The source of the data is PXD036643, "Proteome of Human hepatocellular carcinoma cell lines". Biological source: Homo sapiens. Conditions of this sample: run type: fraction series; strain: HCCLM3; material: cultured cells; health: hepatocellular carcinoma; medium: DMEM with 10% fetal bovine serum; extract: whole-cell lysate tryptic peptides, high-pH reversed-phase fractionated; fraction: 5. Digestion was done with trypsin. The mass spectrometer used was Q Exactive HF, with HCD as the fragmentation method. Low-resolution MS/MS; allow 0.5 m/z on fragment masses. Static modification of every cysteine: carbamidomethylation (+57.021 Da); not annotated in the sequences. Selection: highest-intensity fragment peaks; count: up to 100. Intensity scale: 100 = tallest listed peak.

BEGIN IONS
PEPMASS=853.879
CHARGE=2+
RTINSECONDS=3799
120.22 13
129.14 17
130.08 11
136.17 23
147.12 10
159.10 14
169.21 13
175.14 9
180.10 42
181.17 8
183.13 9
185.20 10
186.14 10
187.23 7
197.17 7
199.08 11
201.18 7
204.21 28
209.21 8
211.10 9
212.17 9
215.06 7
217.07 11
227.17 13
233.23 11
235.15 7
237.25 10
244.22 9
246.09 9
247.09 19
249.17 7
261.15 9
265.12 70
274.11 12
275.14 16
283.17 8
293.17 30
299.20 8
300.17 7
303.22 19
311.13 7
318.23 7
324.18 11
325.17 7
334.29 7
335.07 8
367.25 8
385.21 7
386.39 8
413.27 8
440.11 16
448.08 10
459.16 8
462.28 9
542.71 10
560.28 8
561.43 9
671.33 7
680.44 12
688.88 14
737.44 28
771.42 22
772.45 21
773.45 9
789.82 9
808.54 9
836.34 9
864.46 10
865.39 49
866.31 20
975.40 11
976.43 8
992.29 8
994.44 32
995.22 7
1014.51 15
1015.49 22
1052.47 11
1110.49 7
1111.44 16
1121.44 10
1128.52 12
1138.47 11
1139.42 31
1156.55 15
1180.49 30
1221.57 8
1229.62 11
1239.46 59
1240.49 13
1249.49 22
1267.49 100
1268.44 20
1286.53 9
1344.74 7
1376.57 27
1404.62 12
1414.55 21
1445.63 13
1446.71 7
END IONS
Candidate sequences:
1) EYFSWEGAFQHVGK with a sodium ion in place of a proton (+21.982 Da) (unlocalised)	90%
Protein match: Elongation factor 1-gamma (EEF1G, P26641) | Neutral mass: 1705.743 Da
Fragment matches: 147.12 y1 +K; 204.21 y2 +G; 303.22 y3 +V; 994.44 y9; 1180.49 y10 +W; 1414.55 y12 +FS; 293.17 b2 +EY; 440.11 b3 +F; 992.29 b8; 1139.42 b9 +F; 1404.62 b11 +QH; 129.14 y1-H2O; 275.14 b2-H2O; 1121.44 b9-H2O; 1249.49 b10-H2O; 265.12 a2; 836.34 a6; 1111.44 a9; 1239.46 a10; 1376.57 a11; 1267.49 y11 or b10; 136.17 imm. Y; 159.10 imm. W